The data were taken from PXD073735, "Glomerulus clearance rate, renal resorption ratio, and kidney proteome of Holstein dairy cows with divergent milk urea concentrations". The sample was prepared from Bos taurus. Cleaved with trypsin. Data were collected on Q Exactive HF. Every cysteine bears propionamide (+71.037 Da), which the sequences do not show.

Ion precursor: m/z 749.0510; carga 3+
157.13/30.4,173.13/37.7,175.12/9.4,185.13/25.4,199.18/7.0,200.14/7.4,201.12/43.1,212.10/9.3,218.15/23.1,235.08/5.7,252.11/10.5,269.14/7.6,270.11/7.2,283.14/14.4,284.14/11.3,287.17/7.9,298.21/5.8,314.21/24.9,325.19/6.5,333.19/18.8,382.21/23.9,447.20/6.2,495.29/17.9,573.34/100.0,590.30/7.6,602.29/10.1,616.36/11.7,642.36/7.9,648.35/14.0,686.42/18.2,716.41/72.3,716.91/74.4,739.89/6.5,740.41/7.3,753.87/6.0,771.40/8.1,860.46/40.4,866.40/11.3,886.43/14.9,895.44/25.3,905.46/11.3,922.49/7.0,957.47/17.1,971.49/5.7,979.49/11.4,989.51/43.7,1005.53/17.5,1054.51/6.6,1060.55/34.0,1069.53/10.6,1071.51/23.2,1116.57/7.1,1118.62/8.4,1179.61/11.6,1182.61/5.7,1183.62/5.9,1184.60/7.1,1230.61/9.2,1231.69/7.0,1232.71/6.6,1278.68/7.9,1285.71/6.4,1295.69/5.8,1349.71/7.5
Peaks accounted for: 333.19 -> y2 | 602.29 -> y5 | 866.40 -> y7 | 979.49 -> y8 | 753.87 -> y12^2 | 895.44 -> y14^2 | 185.13 -> b2 | 298.21 -> b3 | 886.43 -> y14-18^2 | 157.13 -> a2
Candidate sequences:
1) ALLSAPWYLNHITYGPDWK | highly likely
Modified residues: none | Formula: C109H153N25O27 | Calculated monoisotopic mass: 2244.1368 Da | Error: -2.5 ppm | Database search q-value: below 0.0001 | Species: Bos taurus
Probable second peptide in the scan: NPAVIFEDANLAECIPTTVR, 3+, precursor 748.72. Ions: 175.12 -> y1 | 212.10 -> b2 | 283.14 -> b3 | 382.21 -> b4 | 495.29 -> b5 | 573.34 -> y5 | 686.42 -> y6 | 771.40 -> b7 | 860.46 -> y7 | 957.47 -> b9 | 989.51 -> y8 | 1060.55 -> y9 | 1071.51 -> b10 | 1184.60 -> b11